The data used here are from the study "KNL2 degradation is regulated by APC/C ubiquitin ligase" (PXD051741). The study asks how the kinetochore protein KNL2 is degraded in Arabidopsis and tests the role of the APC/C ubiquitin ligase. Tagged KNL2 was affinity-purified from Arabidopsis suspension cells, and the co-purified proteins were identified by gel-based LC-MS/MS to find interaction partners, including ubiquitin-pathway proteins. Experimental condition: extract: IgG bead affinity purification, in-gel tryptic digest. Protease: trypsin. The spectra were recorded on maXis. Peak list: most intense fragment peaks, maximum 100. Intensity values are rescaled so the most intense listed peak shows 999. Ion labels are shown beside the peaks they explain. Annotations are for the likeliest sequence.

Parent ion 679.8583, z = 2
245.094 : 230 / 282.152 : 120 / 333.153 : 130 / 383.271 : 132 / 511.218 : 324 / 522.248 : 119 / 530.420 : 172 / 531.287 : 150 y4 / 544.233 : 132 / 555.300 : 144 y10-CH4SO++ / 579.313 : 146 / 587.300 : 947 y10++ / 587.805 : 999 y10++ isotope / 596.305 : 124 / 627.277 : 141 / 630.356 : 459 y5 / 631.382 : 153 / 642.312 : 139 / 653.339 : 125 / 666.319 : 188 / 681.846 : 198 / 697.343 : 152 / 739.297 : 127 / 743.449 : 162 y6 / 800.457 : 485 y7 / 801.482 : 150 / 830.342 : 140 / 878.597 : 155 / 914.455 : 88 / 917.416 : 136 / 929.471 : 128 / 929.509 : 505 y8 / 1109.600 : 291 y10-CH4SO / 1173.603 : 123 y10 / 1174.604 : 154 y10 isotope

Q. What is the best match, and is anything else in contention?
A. GKPM(+15.99)EGIVEQVR
Estimated confidence: 0.99

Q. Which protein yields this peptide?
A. Ribonuclease TUDOR 1 (TSN1, Q8VZG7), residues 185 to 196; the same sequence is also encoded elsewhere (other genes: 4).

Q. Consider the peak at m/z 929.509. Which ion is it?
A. Ion y8 is the peak at m/z 929.509: the last 8 residues (EGIVEQVR), charge 1+.